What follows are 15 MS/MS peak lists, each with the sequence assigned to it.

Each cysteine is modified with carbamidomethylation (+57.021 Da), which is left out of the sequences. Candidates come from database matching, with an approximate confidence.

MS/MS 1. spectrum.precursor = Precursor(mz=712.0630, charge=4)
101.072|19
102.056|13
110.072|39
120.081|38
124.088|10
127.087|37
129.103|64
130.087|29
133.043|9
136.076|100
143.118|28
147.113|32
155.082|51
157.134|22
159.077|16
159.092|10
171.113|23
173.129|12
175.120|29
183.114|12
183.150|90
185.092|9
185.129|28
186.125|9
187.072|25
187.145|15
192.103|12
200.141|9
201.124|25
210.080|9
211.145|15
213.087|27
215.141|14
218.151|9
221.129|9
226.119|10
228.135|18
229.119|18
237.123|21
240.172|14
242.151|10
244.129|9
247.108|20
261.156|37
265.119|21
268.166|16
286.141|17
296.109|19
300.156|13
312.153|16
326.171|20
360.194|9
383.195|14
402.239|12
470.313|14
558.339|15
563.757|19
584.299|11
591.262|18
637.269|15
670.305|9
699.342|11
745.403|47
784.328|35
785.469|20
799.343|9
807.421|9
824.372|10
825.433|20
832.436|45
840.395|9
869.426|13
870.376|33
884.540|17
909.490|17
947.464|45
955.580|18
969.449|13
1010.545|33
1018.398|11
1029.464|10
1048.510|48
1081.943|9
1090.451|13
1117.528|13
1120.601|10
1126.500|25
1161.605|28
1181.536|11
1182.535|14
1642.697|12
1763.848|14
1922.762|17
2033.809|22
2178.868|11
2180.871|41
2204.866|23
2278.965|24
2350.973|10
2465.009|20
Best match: IGPIDAVEQCDRPCSPEHFTCDNK
Estimated probability: 90%
PTMs: only the fixed ones
Calculated monoisotopic mass: 2844.2265 Da
Bonds covered: 10 of 23
Matched peaks:
m/z 129.103: y1-H2O+
m/z 110.072: imm(H)
m/z 120.081: imm(F)
m/z 261.156: y2+
m/z 784.328: y6+
m/z 147.113: y1+
m/z 130.087: y1-NH3+
m/z 143.118: a2+
m/z 2278.965: y18+
m/z 171.113: b2+
m/z 2033.809: y16-NH3+
m/z 2465.009: y20+
m/z 326.171: int PID
m/z 101.072: imm(Q)
m/z 286.141: int DAV
m/z 1922.762: y15+
m/z 268.166: b3+
m/z 637.269: y5+
m/z 383.195: int GPID
m/z 1182.535: b11-NH3+ iso1
m/z 240.172: a3+
m/z 300.156: int IDA
m/z 102.056: imm(E)
m/z 1090.451: y17++
m/z 1181.536: b11-NH3+
m/z 133.043: imm(C(cam))
m/z 244.129: y2-NH3+

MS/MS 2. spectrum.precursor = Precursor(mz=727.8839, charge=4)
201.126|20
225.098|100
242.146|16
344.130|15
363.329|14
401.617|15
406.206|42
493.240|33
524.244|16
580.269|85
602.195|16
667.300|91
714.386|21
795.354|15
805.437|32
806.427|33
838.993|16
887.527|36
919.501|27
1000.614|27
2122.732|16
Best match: SHPSLVNAIILILHSVTSSSGQSSSGSSR
Estimated probability: 90%
PTMs: none
Calculated monoisotopic mass: 2907.5050 Da
Bonds covered: 8 of 28
Matched peaks:
m/z 225.098: b2+
m/z 667.300: y7+
m/z 580.269: y6+
m/z 406.206: y4+
m/z 806.427: b8+
m/z 493.240: y5+
m/z 919.501: b9+
m/z 838.993: b16-H2O++
m/z 795.354: y8+

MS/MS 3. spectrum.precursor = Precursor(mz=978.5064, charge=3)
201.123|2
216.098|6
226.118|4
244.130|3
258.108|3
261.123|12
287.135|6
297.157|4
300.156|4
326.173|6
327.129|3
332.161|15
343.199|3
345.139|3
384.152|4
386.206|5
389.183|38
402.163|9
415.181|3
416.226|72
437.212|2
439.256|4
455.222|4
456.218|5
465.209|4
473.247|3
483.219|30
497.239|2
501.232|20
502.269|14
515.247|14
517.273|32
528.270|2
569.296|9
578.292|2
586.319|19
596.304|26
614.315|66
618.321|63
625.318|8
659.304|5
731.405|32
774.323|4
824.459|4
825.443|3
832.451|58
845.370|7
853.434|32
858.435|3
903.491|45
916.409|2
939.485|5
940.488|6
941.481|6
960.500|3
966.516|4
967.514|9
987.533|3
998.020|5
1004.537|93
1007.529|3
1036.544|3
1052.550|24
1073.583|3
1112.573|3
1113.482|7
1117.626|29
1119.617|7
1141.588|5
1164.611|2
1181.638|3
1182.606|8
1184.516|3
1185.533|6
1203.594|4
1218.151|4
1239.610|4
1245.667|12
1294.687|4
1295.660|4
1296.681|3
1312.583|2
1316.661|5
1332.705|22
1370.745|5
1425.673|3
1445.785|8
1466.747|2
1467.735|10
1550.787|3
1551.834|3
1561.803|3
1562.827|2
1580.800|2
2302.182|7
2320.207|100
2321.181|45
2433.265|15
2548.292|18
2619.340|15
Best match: SNIADIRVQGIDASVMVQAKETDVFAR
Estimated probability: 85%
PTMs: none
Calculated monoisotopic mass: 2932.5077 Da
Bonds covered: 8 of 26
Matched peaks:
m/z 2320.207: y21+
m/z 614.315: b6+
m/z 389.183: int ASVM
m/z 483.219: b5-H2O+
m/z 596.304: b6-H2O+
m/z 501.232: b5+
m/z 586.319: a6+
m/z 2548.292: y23+
m/z 2619.340: y24+
m/z 2433.265: y22+
m/z 1245.667: y11-H2O+
m/z 2302.182: y21-H2O+
m/z 940.488: y17++
m/z 386.206: b4+
m/z 297.157: b3-H2O+
m/z 300.156: int IAD
m/z 1036.544: y9+
m/z 1580.800: y14+
m/z 1562.827: y14-H2O+
m/z 1164.611: y10+

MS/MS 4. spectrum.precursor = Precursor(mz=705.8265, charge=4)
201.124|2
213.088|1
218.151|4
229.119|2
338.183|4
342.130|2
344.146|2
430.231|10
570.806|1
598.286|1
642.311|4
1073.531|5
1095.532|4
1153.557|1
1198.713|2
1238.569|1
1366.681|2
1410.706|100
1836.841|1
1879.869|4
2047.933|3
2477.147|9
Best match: IDDPEDQKPEEWDKPENIPDPDAK
Estimated probability: 90%
PTMs: none
Calculated monoisotopic mass: 2819.2774 Da
Bonds covered: 7 of 23
Matched peaks:
m/z 430.231: y4+
m/z 2477.147: y21+
m/z 1095.532: y10+
m/z 1879.869: y16+
m/z 642.311: y6+
m/z 218.151: y2+
m/z 229.119: b2+
m/z 201.124: a2+
m/z 344.146: b3+
m/z 342.130: int DPE
m/z 598.286: int PEDQK

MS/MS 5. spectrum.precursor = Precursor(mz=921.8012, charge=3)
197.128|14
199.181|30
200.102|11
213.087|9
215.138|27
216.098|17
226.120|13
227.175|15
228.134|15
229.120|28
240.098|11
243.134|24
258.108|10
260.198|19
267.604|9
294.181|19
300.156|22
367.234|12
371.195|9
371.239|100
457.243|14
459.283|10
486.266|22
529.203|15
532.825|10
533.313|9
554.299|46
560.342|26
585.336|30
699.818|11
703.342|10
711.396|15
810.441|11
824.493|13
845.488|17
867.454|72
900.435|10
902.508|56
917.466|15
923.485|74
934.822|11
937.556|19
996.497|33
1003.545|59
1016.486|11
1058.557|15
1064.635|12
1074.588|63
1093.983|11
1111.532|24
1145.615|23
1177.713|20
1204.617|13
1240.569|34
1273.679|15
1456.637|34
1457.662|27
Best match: AQGLVEILIEQISEEDEGSYTAQLK
Estimated probability: 99%
PTMs: none
Calculated monoisotopic mass: 2762.3862 Da
Bonds covered: 12 of 24
Matched peaks:
m/z 867.454: y8+
m/z 1240.569: y11+
m/z 1456.637: y13+
m/z 996.497: y9+
m/z 560.342: y5+
m/z 1111.532: y10+
m/z 260.198: y2+
m/z 937.556: b9+
m/z 711.396: b7+
m/z 824.493: b8+
m/z 200.102: b2+
m/z 240.098: b3-NH3+
m/z 810.441: y7+
m/z 371.195: int IEQ

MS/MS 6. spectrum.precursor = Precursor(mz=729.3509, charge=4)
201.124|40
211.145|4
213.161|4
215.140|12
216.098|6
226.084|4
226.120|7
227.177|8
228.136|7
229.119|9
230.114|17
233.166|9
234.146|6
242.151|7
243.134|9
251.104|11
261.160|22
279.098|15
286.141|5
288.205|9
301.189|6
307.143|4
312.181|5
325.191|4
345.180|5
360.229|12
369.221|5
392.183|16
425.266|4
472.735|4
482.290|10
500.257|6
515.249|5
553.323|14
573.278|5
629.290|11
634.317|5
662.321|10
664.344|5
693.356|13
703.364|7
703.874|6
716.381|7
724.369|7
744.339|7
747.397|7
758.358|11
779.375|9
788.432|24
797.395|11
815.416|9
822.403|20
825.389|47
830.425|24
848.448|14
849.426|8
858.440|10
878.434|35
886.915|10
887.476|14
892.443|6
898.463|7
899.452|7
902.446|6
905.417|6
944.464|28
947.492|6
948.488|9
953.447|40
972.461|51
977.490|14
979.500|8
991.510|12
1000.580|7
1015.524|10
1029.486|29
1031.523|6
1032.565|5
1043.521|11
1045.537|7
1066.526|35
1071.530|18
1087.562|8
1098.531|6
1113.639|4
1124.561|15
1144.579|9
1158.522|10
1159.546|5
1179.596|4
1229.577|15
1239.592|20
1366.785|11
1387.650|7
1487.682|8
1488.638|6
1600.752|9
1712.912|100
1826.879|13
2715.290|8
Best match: TRYPSGYFVQNTNFDFFNYAGIHR
Estimated probability: 99%
PTMs: none
Calculated monoisotopic mass: 2913.3623 Da
Bonds covered: 13 of 23
Matched peaks:
m/z 972.461: b8+
m/z 825.389: b7+
m/z 944.464: a8+
m/z 830.425: y7+
m/z 1239.592: y10+
m/z 1071.530: b9+
m/z 1124.561: y9+
m/z 977.490: y8+
m/z 553.323: y5+
m/z 797.395: a7+
m/z 886.915: b15-H2O++
m/z 662.321: b6+
m/z 482.290: y4+
m/z 716.381: y6+
m/z 242.151: int AGI
m/z 500.257: b4-H2O+
m/z 312.181: y2+
m/z 425.266: y3+

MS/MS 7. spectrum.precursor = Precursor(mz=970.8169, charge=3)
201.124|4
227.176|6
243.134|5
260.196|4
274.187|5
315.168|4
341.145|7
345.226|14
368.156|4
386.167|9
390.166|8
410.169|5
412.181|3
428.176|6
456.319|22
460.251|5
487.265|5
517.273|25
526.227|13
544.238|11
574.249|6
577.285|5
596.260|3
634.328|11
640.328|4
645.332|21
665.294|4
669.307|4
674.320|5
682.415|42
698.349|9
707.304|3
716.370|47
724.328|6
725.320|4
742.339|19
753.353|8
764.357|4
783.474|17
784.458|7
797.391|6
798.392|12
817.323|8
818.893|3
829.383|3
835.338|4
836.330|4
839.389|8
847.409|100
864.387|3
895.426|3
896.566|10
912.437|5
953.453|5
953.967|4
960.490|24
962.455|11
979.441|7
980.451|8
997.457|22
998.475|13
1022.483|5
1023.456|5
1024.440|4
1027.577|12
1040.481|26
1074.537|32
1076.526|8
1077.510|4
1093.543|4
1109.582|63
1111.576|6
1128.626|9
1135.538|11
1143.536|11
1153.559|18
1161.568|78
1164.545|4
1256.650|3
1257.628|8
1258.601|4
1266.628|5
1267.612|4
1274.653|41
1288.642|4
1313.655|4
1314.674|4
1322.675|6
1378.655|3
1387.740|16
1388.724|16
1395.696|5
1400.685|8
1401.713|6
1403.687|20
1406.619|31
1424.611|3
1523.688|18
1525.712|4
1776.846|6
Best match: SAPSSNPTPSAPGDASVILSNIMAQGDAVR
Estimated probability: 99%
PTMs: none
Calculated monoisotopic mass: 2909.4189 Da
Bonds covered: 16 of 29
Matched peaks:
m/z 847.409: y8+
m/z 1161.568: y11+
m/z 716.370: y7+
m/z 1274.653: y12+
m/z 1074.537: y10+
m/z 1406.619: b16-H2O+
m/z 517.273: y5+
m/z 960.490: y9+
m/z 997.457: b11+
m/z 645.332: y6+
m/z 1403.687: y29-NH3++
m/z 742.339: b8+
m/z 1523.688: b17+
m/z 1387.740: y13+
m/z 345.226: y3+
m/z 526.227: b6-H2O+
m/z 544.238: b6+
m/z 386.167: int PSSN
m/z 698.349: y7-H2O+
m/z 1257.628: y12-NH3+
m/z 1076.526: y22-NH3++
m/z 980.451: b11-H2O+ iso1
m/z 839.389: b9+
m/z 341.145: int APGD
m/z 979.441: b11-H2O+
m/z 724.328: b8-H2O+
m/z 227.176: int IL
m/z 428.176: int PGDAS
m/z 460.251: y4+
m/z 274.187: y2+
m/z 201.124: int LS
m/z 315.168: int LSN
m/z 1256.650: y12-H2O+
m/z 412.181: b5-H2O+

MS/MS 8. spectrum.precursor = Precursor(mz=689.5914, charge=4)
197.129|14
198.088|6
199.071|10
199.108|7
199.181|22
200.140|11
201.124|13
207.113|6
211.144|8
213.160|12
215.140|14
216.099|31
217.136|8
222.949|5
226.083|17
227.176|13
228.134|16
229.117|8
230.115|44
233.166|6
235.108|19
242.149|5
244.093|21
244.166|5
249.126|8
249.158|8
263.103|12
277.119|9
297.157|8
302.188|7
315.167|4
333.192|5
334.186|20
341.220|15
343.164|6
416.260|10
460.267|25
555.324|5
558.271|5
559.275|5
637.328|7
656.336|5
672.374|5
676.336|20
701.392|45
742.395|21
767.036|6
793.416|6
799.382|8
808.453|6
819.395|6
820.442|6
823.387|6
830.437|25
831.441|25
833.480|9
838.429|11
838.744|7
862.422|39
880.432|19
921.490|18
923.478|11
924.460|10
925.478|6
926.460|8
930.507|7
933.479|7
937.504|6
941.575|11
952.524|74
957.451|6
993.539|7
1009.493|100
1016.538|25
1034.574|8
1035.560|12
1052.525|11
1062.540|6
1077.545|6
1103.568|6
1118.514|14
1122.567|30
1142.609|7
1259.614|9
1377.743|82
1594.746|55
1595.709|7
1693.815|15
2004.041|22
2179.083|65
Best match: NEPVHPFGLAVYGDHIFWTDWVR
Estimated probability: 90%
PTMs: none
Calculated monoisotopic mass: 2754.3343 Da
Bonds covered: 9 of 22
Matched peaks:
m/z 1009.493: y7+
m/z 2179.083: y18+
m/z 1594.746: y12+
m/z 862.422: y6+
m/z 216.099: a2+
m/z 1122.567: y8+
m/z 460.267: y3+
m/z 244.093: b2+
m/z 334.186: int PVH
m/z 676.336: y5+
m/z 226.083: b2-H2O+
m/z 341.220: int GLAV
m/z 1693.815: y13+
m/z 1062.540: b10+
m/z 242.149: int GLA
m/z 558.271: y4-NH3+

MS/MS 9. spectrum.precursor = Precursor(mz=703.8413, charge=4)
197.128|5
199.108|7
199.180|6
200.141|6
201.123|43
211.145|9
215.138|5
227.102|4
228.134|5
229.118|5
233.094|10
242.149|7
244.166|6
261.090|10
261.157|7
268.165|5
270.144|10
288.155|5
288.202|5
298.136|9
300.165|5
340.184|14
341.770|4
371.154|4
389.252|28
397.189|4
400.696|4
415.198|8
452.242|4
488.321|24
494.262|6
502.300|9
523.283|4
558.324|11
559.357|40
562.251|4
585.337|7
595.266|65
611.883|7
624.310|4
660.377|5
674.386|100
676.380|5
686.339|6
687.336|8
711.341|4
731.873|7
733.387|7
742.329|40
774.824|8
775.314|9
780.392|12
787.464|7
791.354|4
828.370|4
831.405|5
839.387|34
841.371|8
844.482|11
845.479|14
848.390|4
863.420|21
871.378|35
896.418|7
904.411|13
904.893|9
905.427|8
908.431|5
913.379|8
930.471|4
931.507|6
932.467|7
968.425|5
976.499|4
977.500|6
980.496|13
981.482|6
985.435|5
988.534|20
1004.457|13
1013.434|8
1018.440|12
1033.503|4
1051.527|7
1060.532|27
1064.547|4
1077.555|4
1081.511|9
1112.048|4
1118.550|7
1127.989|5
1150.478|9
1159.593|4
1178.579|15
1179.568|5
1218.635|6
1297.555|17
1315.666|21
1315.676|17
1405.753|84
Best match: SIMEECGGVHIHFPTEGSGIDAVTIR
Estimated probability: 99%
PTMs: only the fixed ones
Calculated monoisotopic mass: 2811.3320 Da
Bonds covered: 15 of 25
Matched peaks:
m/z 674.386: y6+
m/z 201.123: b2+
m/z 559.357: y5+
m/z 839.387: b15-H2O++
m/z 389.252: y3+
m/z 488.321: y4+
m/z 988.534: y10+
m/z 1315.676: y13+
m/z 1004.457: b19-H2O++
m/z 844.482: y8+
m/z 1013.434: b19++
m/z 731.873: y14++
m/z 787.464: y7+
m/z 1218.635: y12+
m/z 931.507: y9+
m/z 288.202: y2+
m/z 848.390: b15++
m/z 1112.048: y21++

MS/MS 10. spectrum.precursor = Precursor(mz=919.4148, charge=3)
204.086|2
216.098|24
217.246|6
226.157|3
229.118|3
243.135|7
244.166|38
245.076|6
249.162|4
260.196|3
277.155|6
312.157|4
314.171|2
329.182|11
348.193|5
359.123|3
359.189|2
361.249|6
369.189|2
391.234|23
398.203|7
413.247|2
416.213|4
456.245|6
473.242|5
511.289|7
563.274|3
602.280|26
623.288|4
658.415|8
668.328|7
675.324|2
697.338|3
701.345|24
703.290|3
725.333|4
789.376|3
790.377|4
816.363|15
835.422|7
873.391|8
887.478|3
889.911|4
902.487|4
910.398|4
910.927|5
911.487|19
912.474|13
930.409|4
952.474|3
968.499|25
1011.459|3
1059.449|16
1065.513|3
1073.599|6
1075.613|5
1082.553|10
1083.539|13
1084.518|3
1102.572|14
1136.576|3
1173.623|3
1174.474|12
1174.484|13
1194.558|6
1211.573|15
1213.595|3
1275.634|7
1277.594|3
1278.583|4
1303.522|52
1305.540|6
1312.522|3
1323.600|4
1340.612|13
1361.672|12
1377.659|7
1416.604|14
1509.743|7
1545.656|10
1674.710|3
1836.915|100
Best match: DGVRDCLGGEDELEENGPIVENDPK
Estimated probability: 99%
PTMs: only the fixed ones
Calculated monoisotopic mass: 2755.2243 Da
Bonds covered: 17 of 24
Matched peaks:
m/z 1303.522: b12+
m/z 244.166: y2+
m/z 602.280: y5+
m/z 968.499: y9+
m/z 701.345: y6+
m/z 911.487: y8+
m/z 1059.449: b10+
m/z 816.363: b7+
m/z 1211.573: y11+
m/z 1416.604: b13+
m/z 1174.484: b11+
m/z 1340.612: y12+
m/z 1545.656: b14+
m/z 1082.553: y10+
m/z 873.391: b8+
m/z 243.135: int EL
m/z 668.328: int PIVEND
m/z 456.245: y8++
m/z 1194.558: y11-NH3+
m/z 245.076: int ED
m/z 473.242: y4+
m/z 1323.600: y12-NH3+
m/z 930.409: b9+
m/z 1065.513: y10-NH3+
m/z 1674.710: b15+
m/z 226.157: y2-H2O+
m/z 703.290: b6+
m/z 229.118: int VE
m/z 359.189: y3+

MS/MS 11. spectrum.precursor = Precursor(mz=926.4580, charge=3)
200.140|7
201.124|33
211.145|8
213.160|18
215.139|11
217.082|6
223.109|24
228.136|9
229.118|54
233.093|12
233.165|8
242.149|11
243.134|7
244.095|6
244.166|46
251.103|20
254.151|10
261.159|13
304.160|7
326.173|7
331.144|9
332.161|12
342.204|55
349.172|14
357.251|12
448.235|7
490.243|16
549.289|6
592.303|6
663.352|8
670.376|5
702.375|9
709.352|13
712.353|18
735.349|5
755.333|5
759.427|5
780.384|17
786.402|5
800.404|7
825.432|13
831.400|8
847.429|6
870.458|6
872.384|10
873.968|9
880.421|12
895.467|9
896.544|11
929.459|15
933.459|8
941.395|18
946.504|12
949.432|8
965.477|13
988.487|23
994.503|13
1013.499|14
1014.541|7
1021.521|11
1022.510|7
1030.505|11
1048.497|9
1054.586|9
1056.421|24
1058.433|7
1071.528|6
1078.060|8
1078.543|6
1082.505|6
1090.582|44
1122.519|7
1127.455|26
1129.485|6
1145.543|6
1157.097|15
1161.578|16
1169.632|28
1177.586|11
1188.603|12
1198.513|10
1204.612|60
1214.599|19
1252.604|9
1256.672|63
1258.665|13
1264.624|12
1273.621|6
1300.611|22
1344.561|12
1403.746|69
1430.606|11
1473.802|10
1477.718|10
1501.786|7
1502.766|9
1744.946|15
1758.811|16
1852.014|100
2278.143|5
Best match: YSVDGTLLAVGSHDNFIYLYTVSDK
Estimated probability: 99%
PTMs: none
Calculated monoisotopic mass: 2776.3596 Da
Bonds covered: 14 of 24
Matched peaks:
m/z 223.109: a2+
m/z 988.487: y8+
m/z 251.103: b2+
m/z 1214.599: y22++
m/z 712.353: y6+
m/z 1758.811: y15+
m/z 1157.097: y21++
m/z 929.459: y16++
m/z 349.172: y3+
m/z 825.432: y7+
m/z 332.161: b3-H2O+
m/z 233.093: b2-H2O+
m/z 1021.521: y18++
m/z 1477.718: y12+
m/z 1078.060: y19++
m/z 448.235: y4+
m/z 549.289: y5+

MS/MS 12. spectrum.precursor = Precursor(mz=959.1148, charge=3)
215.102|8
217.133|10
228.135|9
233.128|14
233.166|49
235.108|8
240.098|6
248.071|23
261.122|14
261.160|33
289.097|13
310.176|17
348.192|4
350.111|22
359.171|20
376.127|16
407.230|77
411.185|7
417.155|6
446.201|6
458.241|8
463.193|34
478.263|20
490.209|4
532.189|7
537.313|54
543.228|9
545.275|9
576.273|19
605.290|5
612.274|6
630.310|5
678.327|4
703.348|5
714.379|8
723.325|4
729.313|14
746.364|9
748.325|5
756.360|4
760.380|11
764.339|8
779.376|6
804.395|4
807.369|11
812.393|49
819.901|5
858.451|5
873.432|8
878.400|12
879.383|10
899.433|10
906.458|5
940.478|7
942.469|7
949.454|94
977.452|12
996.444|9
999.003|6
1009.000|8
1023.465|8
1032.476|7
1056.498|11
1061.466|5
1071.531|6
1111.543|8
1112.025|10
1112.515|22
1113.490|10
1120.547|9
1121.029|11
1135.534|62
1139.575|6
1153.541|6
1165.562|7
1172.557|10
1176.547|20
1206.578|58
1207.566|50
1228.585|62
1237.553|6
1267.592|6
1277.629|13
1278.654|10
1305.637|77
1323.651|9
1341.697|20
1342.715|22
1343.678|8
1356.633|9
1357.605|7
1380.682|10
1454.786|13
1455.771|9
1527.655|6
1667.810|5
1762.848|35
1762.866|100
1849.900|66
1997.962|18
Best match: LFSCQQDFSPFNVVAWHGNYAPYK
Estimated probability: 99%
PTMs: only the fixed ones
Calculated monoisotopic mass: 2874.3224 Da
Bonds covered: 13 of 23
Matched peaks:
m/z 1762.866: y15+
m/z 949.454: y8+
m/z 1305.637: y11+
m/z 407.230: y3+
m/z 1849.900: y16+
m/z 1135.534: y9+
m/z 1206.578: y10+
m/z 233.166: a2+
m/z 812.393: y7+
m/z 261.160: b2+
m/z 248.071: int SC
m/z 478.263: y4+
m/z 359.171: int PFN
m/z 310.176: y2+
m/z 376.127: int SCQ
m/z 233.128: int PY-CO
m/z 261.122: int PY
m/z 289.097: int CQ
m/z 1056.498: y18++
m/z 1112.025: y19-NH3++
m/z 235.108: int FS
m/z 1023.465: b17-H2O++
m/z 764.339: b6+
m/z 873.432: y15-NH3++
m/z 458.241: int PFNV
m/z 1032.476: b17++
m/z 417.155: int CQQ
m/z 446.201: int SPFN
m/z 490.209: b4-H2O+
m/z 348.192: b3+

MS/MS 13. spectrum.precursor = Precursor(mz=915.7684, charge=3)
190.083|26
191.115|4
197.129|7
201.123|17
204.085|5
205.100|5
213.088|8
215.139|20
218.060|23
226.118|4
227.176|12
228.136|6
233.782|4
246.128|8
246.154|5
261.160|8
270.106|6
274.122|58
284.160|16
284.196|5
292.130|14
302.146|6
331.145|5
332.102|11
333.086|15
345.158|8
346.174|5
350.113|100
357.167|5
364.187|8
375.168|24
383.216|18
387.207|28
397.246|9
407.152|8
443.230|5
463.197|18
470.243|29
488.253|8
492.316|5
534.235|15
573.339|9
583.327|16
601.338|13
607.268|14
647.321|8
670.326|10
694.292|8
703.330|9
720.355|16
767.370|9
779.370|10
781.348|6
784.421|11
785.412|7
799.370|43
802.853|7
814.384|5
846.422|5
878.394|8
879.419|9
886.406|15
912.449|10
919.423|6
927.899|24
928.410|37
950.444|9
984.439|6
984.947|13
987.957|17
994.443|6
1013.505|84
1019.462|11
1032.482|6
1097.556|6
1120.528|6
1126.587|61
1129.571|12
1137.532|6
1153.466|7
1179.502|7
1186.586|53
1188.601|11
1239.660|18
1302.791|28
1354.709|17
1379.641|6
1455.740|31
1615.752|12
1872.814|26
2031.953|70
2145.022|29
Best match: SLYQDIQDDTKGDYETILLALCGN
Estimated probability: 90%
PTMs: only the fixed ones
Calculated monoisotopic mass: 2744.2851 Da
Bonds covered: 10 of 23
Matched peaks:
m/z 350.113: y3+
m/z 190.083: y2+
m/z 1872.814: b16+
m/z 927.899: b16-H2O++
m/z 463.197: y4+
m/z 201.123: b2+
m/z 720.355: b6+
m/z 333.086: y3-NH3+
m/z 534.235: y5+
m/z 607.268: b5+
m/z 984.947: b17-NH3++
m/z 332.102: y3-H2O+
m/z 703.330: b6-NH3+
m/z 647.321: y6+
m/z 364.187: b3+
m/z 345.158: int ALC
m/z 984.439: b17-H2O++
m/z 346.174: b3-H2O+
m/z 331.145: int LCG

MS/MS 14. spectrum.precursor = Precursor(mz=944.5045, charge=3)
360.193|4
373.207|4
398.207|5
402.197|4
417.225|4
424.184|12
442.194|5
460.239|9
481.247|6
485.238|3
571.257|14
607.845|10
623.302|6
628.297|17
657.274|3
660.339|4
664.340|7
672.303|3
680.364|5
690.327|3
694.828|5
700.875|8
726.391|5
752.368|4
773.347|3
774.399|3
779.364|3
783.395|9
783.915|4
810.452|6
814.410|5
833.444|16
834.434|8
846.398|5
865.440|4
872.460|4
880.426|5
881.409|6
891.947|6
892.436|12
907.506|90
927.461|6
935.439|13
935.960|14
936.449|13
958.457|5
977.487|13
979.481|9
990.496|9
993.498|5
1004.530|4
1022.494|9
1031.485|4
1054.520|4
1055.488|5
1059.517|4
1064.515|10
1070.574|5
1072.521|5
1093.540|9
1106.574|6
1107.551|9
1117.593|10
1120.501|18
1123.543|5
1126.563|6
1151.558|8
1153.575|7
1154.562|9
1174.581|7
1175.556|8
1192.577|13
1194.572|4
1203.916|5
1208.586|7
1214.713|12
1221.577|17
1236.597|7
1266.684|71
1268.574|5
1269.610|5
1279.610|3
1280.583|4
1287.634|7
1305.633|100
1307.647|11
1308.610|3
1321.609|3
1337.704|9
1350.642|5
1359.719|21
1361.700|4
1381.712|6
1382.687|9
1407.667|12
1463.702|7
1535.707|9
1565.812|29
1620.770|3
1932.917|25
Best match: AGLGKPSDPSSGVLALDPVYPPGPPAFPK
Estimated probability: 90%
PTMs: none
Calculated monoisotopic mass: 2830.4905 Da
Bonds covered: 10 of 28
Matched peaks:
m/z 907.506: y9+
m/z 1266.684: b14+
m/z 1565.812: b17+
m/z 892.436: b10-H2O+
m/z 1337.704: b15+
m/z 979.481: b11-H2O+
m/z 1153.575: b13+
m/z 1381.712: y13+
m/z 810.452: y8+
m/z 726.391: b8+
m/z 1070.574: y10+
m/z 360.193: int PVY
m/z 872.460: b19-H2O++
m/z 660.339: b15-H2O++
m/z 1054.520: b12+
m/z 774.399: b17-H2O++

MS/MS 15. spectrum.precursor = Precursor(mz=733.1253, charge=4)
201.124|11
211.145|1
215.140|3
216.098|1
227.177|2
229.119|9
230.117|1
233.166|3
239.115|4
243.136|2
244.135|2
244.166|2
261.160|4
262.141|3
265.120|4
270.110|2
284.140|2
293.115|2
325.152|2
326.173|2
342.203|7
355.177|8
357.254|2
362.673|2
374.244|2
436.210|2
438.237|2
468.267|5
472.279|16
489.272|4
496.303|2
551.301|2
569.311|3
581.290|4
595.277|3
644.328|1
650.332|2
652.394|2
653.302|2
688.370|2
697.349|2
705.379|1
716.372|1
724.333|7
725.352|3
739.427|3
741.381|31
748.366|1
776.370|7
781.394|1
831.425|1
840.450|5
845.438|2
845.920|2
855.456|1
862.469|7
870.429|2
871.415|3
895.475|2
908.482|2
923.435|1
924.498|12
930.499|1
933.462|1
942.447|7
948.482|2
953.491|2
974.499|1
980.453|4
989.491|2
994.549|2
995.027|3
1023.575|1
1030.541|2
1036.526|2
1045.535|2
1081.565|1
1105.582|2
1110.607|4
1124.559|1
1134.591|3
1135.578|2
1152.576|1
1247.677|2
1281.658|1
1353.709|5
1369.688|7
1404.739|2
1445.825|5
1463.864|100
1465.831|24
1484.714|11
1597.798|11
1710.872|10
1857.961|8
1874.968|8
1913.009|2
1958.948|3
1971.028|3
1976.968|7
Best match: THTQGQAFALSVFHHWQIVPGDPLDK
Estimated probability: 99%
PTMs: none
Calculated monoisotopic mass: 2928.4671 Da
Bonds covered: 13 of 25
Matched peaks:
m/z 741.381: y7+
m/z 472.279: y4+
m/z 1874.968: y16+
m/z 1857.961: y16-NH3+
m/z 1976.968: b17+
m/z 724.333: b7+
m/z 942.447: b9+
m/z 468.267: y9-H2O++
m/z 840.450: y8+
m/z 239.115: b2+
m/z 595.277: int PGDPLD
m/z 1958.948: b17-H2O+
m/z 1971.028: y17-NH3+
m/z 262.141: y2+
m/z 871.415: b8+
m/z 1134.591: b20-H2O++
m/z 653.302: b6+
m/z 1045.535: b18++
m/z 270.110: int PGD
m/z 1036.526: b18-H2O++
m/z 1404.739: y12+
m/z 697.349: b18+++
m/z 362.673: b7++
m/z 326.173: int DPL
m/z 436.210: b8++
m/z 1124.559: b11-H2O+
m/z 644.328: y6+

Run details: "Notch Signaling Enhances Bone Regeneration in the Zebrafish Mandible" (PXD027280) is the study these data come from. In terms of species, the sample is from Danio rerio. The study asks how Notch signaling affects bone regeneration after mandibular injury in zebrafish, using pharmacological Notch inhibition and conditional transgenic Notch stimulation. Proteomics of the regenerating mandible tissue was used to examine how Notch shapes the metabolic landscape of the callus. The proteins were cleaved with trypsin. The measurements were made on Q Exactive HF. Multiply charged fragments may be listed at their singly charged m/z, since the data were charge-deconvoluted.